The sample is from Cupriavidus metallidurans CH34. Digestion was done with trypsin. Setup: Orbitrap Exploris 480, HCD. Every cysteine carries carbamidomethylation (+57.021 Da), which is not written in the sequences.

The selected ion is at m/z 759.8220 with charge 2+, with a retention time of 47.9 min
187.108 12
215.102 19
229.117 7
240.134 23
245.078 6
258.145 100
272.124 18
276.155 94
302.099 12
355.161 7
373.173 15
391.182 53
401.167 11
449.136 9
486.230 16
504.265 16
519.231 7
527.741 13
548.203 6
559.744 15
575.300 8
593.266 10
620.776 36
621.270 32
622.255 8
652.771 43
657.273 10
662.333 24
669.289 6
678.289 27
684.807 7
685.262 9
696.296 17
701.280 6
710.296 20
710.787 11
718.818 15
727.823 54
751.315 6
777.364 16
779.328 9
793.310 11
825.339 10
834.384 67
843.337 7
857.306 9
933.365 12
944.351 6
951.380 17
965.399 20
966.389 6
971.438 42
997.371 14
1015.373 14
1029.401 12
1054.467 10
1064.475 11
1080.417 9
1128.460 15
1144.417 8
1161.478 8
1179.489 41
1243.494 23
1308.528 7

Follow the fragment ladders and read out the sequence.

For precursor m/z 759.8220 and charge 2+: neutral mass 1517.629 Da.

y ions: C-terminus first, starting mass water plus a proton (19.018):
y2 276.155: +257.137 = a gap that could be E + K, or R + T
y3 391.182: +115.027 = D
y4 504.265: +113.083 = L/I
y5 575.300: +71.035 = A
y6 662.333: +87.033 = S
y7 777.364: +115.031 = D
y8 834.384: +57.020 = G
y9 971.438: +137.054 = H
MH+ minus the last y ion: 547.20 = unidentified residues

b series read N-terminus first; origin at a proton (1.007):
b2 215.102: +214.095 = a gap that could be D + V
b3 272.124: +57.022 = G
b4 401.167: +129.043 = E
b5 548.203: +147.036 = M(+15.99)
b6 685.262: +137.059 = H
b8 857.306: +172.044 = a gap that could be D + G
b9 944.351: +87.045 = S
b10 1015.373: +71.022 = A
b11 1128.460: +113.087 = L/I
b12 1243.494: +115.034 = D
Gap between the last b ion and the whole peptide (MH+, less water): 257.13 = a gap that could be A + W, or E + K, or R + T

Together the steps give (214.095 Da)GEM[+15.9949]HGDSALD(257.137 Da), with each open stretch written as its mass. Mass does not tell L from I, so L stands for either.

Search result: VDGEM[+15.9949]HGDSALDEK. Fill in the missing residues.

Gap 214.095 -> VD (214.095)
Gap 257.137 -> EK (257.138)
The peptide's calculated mass is 1517.630 Da.

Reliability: very strong
Peak annotations: 187.108 (a2) | 215.102 (b2) | 229.117 (internal LD) | 245.078 (internal DE) | 258.145 (y2-H2O) | 272.124 (b3) | 276.155 (y2) | 302.099 (internal DGE) | 373.173 (y3-H2O) | 391.182 (y3) | 401.167 (b4) | 449.136 (internal DGEM[+15.9949]) | 486.230 (y9^2) | 504.265 (y4) | 527.741 (y10-CH4SO^2) | 548.203 (b5) | 559.744 (y10^2) | 575.300 (y5) | 620.776 (y12-CH4SO^2) | 622.255 (b12^2) | 652.771 (y12^2) | 662.333 (y6) | 678.289 (y13-CH4SO^2) | 685.262 (b6) | 701.280 (y13-H2O^2) | 710.296 (y13^2) | 727.823 (precursor-CH4SO^2) | 751.315 (precursor-NH3^2) | 777.364 (y7) | 793.310 (b8-CH4SO) | 834.384 (y8) | 857.306 (b8) | 944.351 (b9) | 951.380 (b10-CH4SO) | 971.438 (y9) | 997.371 (b10-H2O) | 1015.373 (b10) | 1128.460 (b11) | 1179.489 (b12-CH4SO) | 1243.494 (b12) | 1308.528 (b13-CH4SO)